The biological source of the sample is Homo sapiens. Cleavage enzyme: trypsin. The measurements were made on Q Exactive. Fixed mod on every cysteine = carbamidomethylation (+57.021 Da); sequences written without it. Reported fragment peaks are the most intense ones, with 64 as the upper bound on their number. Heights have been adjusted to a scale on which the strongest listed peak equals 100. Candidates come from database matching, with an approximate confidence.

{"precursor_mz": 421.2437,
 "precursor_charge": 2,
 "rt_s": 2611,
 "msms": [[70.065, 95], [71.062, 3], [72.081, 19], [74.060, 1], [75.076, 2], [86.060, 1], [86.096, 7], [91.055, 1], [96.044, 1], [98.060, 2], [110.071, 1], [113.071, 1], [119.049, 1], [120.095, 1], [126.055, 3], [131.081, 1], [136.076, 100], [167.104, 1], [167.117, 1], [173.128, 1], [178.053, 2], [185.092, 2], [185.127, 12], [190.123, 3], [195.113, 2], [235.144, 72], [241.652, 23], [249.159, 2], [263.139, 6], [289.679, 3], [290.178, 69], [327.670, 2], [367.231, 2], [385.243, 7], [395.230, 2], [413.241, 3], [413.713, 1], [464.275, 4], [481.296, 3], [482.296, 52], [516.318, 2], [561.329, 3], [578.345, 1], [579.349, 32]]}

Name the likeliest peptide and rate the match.
YVPPSLR(+10.01) (90%)

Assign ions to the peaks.
70.065 immonium P
72.081 immonium V
86.096 immonium L/I
136.076 immonium Y
167.117 y1-H2O+
185.092 internal-PS
185.127 y1+
195.113 internal-PP
235.144 a2+
241.652 y4++
263.139 b2+
290.178 y5++
367.231 y3-H2O+
385.243 y3+
395.230 internal-PPSL
482.296 y4+
579.349 y5+

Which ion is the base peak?
The signal at m/z 136.076 corresponds to immonium Y, namely the immonium ion of tyrosine.